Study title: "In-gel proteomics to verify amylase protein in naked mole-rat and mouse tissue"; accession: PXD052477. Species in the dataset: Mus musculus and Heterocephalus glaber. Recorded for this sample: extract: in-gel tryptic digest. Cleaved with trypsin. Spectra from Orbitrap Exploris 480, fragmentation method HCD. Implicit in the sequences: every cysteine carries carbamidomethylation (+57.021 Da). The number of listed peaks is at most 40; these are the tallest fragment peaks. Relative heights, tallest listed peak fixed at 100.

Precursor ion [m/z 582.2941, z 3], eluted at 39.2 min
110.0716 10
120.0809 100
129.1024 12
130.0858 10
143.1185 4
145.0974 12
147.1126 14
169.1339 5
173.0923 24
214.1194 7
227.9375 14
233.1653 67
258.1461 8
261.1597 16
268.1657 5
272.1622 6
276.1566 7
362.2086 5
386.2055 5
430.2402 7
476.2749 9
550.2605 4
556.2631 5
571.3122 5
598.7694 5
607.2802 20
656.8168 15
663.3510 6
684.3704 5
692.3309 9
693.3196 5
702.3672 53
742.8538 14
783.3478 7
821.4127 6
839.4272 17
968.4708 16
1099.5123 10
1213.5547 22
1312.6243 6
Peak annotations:
m/z 147.1126: y1
m/z 276.1566: y2
m/z 476.2749: y4
m/z 702.3672: y6
m/z 839.4272: y7
m/z 968.4708: y8
m/z 1099.5123: y9
m/z 550.2605: y9^2+
m/z 1213.5547: y10
m/z 607.2802: y10^2+
m/z 1312.6243: y11
m/z 656.8168: y11^2+
m/z 692.3309: y12^2+
m/z 742.8538: y13^2+
m/z 261.1597: b2
m/z 362.2086: b3
m/z 129.1024: y1-H2O
m/z 130.0858: y1-NH3
m/z 258.1461: y2-H2O
m/z 821.4127: y7-H2O
m/z 598.7694: y10-NH3^2+
m/z 233.1653: a2
m/z 145.0974: internal TA-CO
m/z 173.0923: internal TA
m/z 214.1194: internal VN
m/z 272.1622: internal TAV
m/z 386.2055: internal TAVN
m/z 556.2631: internal PESLE
m/z 110.0716: Imm-H
m/z 120.0809: Imm-F
Leading candidate: FLTAVNMEHPESLEK 99%
Modified residues: none
Calculated mass: 1743.8502 Da
Precursor mass error: +5.9 ppm
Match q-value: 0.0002
Protein: Glutathione S-transferase kappa (Gstk1, A0AAX6RII6)
Precursor neutral mass: 1743.860 Da
Residues whose order the peaks leave open: F1-L2, P10-E11, S12-L13